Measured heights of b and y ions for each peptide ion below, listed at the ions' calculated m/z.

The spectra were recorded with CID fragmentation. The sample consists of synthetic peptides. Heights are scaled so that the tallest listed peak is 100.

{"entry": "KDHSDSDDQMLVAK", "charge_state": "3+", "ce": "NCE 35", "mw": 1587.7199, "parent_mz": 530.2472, "Mz": [191.10, 215.65, 218.15, 234.61, 244.13, 281.18, 292.13, 317.22, 335.64, 345.20, 381.19, 393.16, 402.72, 430.30, 450.67, 460.23, 468.22, 503.75, 514.70, 561.34, 580.22, 583.25, 604.78, 636.76, 670.28, 673.31, 686.30, 689.40, 721.81, 730.82, 785.31, 804.43, 900.33, 919.46, 1006.49, 1028.39, 1159.43], "h": [1, 2, 33, 3, 8, 3, 16, 38, 8, 7, 17, 52, 11, 77, 84, 6, 6, 12, 76, 100, 45, 14, 7, 51, 14, 26, 75, 57, 49, 16, 17, 33, 11, 8, 11, 6, 2], "ann": ["b3(2+)", "y4(2+)", "y2", "b4(2+)", "b2", "y5(2+)", "b5(2+)", "y3", "b6(2+)", "y6(2+)", "b3", "b7(2+)", "y7(2+)", "y4", "b8(2+)", "y8(2+)", "b4", "y9(2+)", "b9(2+)", "y5", "b10(2+)", "b5", "y11(2+)", "b11(2+)", "b6", "y12(2+)", "b12(2+)", "y6", "b13(2+)", "y13(2+)", "b7", "y7", "b8", "y8", "y9", "b9", "b10"]}

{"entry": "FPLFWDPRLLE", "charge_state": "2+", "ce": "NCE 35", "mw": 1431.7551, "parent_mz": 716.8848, "Mz": [245.13, 261.14, 358.21, 374.23, 464.75, 505.28, 530.33, 538.28, 586.82, 594.82, 627.38, 643.35, 691.36, 742.41, 806.39, 903.44, 928.49, 1059.54, 1075.56, 1172.63, 1188.64, 1285.69], "h": [3, 2, 7, 3, 1, 16, 3, 1, 13, 4, 100, 52, 8, 4, 53, 1, 28, 2, 14, 3, 6, 3], "ann": ["b2", "y2", "b3", "y3", "y7(2+)", "b4", "y4", "y8(2+)", "b9(2+)", "y9(2+)", "y5", "y10(2+)", "b5", "y6", "b6", "b7", "y7", "b8", "y8", "b9", "y9", "y10"]}

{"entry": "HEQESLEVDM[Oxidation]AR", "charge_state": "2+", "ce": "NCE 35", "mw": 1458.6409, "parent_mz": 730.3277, "Mz": [267.11, 393.19, 395.17, 508.22, 524.21, 607.29, 611.24, 736.33, 849.41, 853.37, 936.45, 952.44, 1065.49, 1067.46, 1193.55, 1322.59], "h": [41, 27, 9, 27, 27, 41, 9, 18, 23, 27, 59, 18, 45, 45, 100, 27], "ann": ["b2", "y3", "b3", "y4", "b4", "y5", "b5", "y6", "y7", "b7", "y8", "b8", "y9", "b9", "y10", "y11"]}

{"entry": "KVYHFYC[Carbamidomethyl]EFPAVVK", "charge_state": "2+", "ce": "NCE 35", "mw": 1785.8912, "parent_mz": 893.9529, "Mz": [345.25, 391.23, 416.29, 513.34, 528.29, 556.78, 564.25, 630.31, 637.79, 660.41, 675.36, 686.31, 698.84, 721.83, 771.37, 780.37, 789.45, 820.90, 829.91, 838.42, 949.48, 998.46, 1112.54, 1127.50, 1259.61, 1274.57, 1371.62, 1396.67, 1442.66, 1541.72, 1559.74, 1640.79, 1658.80], "h": [8, 9, 5, 40, 29, 1, 3, 2, 14, 36, 36, 12, 27, 57, 100, 79, 13, 61, 57, 23, 36, 9, 84, 35, 76, 57, 3, 33, 11, 34, 9, 12, 2], "ann": ["y3", "b3", "y4", "y5", "b4", "y9(2+)", "b8(2+)", "y10(2+)", "b9(2+)", "y6", "b5", "b10(2+)", "y11(2+)", "b11(2+)", "b12(2+)", "y12(2+)", "y7", "b13(2+)", "y13(2+)", "b6", "y8", "b7", "y9", "b8", "y10", "b9", "b10", "y11", "b11", "b12", "y12", "b13", "y13"]}

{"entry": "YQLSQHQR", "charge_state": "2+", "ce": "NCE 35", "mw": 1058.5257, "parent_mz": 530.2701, "Mz": [175.12, 284.65, 292.13, 303.18, 328.17, 384.71, 405.21, 440.24, 448.74, 568.30, 620.30, 655.33, 757.36, 768.41, 885.42, 896.47], "h": [5, 2, 73, 16, 2, 12, 21, 57, 16, 13, 2, 74, 11, 100, 10, 3], "ann": ["y1", "y4(2+)", "b2", "y2", "y5(2+)", "y6(2+)", "b3", "y3", "y7(2+)", "y4", "b5", "y5", "b6", "y6", "b7", "y7"]}

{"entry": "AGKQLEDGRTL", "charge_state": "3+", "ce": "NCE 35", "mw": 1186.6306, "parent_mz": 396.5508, "Mz": [129.07, 132.10, 233.15, 249.66, 257.16, 281.15, 314.18, 345.67, 371.69, 385.22, 389.25, 446.27, 466.25, 478.25, 498.30, 528.78, 530.29, 558.80, 561.30, 627.35, 690.34], "h": [6, 1, 4, 7, 2, 16, 47, 4, 21, 26, 3, 27, 1, 5, 16, 4, 17, 35, 100, 8, 7], "ann": ["b2", "y1", "y2", "b5(2+)", "b3", "y5(2+)", "b6(2+)", "y6(2+)", "b7(2+)", "b4", "y3", "y4", "y8(2+)", "b9(2+)", "b5", "b10(2+)", "y9(2+)", "y10(2+)", "y5", "b6", "y6"]}

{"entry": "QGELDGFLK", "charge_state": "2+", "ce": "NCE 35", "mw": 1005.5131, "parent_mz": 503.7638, "Mz": [147.11, 260.20, 315.13, 407.27, 411.22, 464.29, 543.24, 579.31, 692.40, 821.44, 878.46], "h": [6, 18, 6, 12, 29, 100, 6, 94, 41, 18, 6], "ann": ["y1", "y2", "b3", "y3", "y7(2+)", "y4", "b5", "y5", "y6", "y7", "y8"]}

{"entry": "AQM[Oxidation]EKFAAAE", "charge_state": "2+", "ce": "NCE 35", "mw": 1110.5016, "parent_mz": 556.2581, "Mz": [200.10, 219.10, 290.13, 347.14, 361.17, 411.69, 447.21, 456.71, 476.18, 482.73, 508.24, 520.74, 604.28, 636.34, 751.34, 765.38, 822.38, 893.42, 912.41, 964.46], "h": [9, 23, 9, 5, 5, 3, 19, 7, 9, 100, 7, 7, 7, 7, 8, 20, 26, 67, 49, 37], "ann": ["b2", "y2", "y3", "b3", "y4", "b7(2+)", "b8(2+)", "y8(2+)", "b4", "b9(2+)", "y5", "y9(2+)", "b5", "y6", "b6", "y7", "b7", "b8", "y8", "b9"]}

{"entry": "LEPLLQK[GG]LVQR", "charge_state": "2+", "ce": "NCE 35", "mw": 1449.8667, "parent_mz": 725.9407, "Mz": [243.13, 303.18, 402.25, 443.27, 453.27, 468.78, 515.33, 556.35, 566.35, 574.86, 604.88, 638.88, 669.40, 694.41, 757.47, 885.53, 936.55, 998.61, 1049.64, 1148.70, 1208.75, 1276.76], "h": [2, 4, 4, 1, 1, 1, 4, 3, 2, 2, 100, 2, 10, 5, 4, 7, 2, 4, 3, 3, 3, 2], "ann": ["b2", "y2", "y3", "y6(2+)", "b4", "b7(2+)", "y4", "y8(2+)", "b5", "b9(2+)", "y9(2+)", "b10(2+)", "y10(2+)", "b6", "y5", "y6", "b7", "y7", "b8", "b9", "y9", "b10"]}

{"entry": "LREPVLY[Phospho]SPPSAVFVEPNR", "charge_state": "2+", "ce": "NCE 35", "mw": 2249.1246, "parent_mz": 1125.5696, "Mz": [386.21, 399.24, 496.29, 515.26, 558.30, 568.28, 595.36, 614.33, 616.81, 660.32, 695.84, 708.44, 745.38, 761.39, 771.85, 818.91, 828.40, 860.46, 868.44, 931.50, 932.97, 951.47, 981.49, 990.98, 1018.53, 1038.50, 1069.03, 1115.58, 1135.55, 1212.64, 1232.61, 1299.67, 1319.64, 1390.68, 1489.75, 1542.70, 1636.81, 1655.78, 1735.88, 1754.85, 1851.90, 1864.92, 1961.98, 1980.95], "h": [37, 21, 2, 21, 1, 10, 43, 13, 3, 1, 2, 11, 2, 55, 4, 1, 5, 21, 4, 13, 7, 23, 1, 1, 6, 47, 69, 10, 2, 100, 3, 31, 4, 4, 38, 13, 14, 43, 31, 8, 38, 55, 1, 3], "ann": ["y3", "b3", "b4", "y4", "y10(2+)", "b9(2+)", "b5", "y5", "b10(2+)", "b11(2+)", "b12(2+)", "b6", "b13(2+)", "y6", "y13(2+)", "b14(2+)", "y14(2+)", "y7", "b15(2+)", "y8", "b16(2+)", "b7", "b17(2+)", "y17(2+)", "y9", "b8", "y18(2+)", "y10", "b9", "y11", "b10", "y12", "b11", "b12", "b13", "y13", "b14", "y14", "b15", "y15", "y16", "b16", "b17", "y17"]}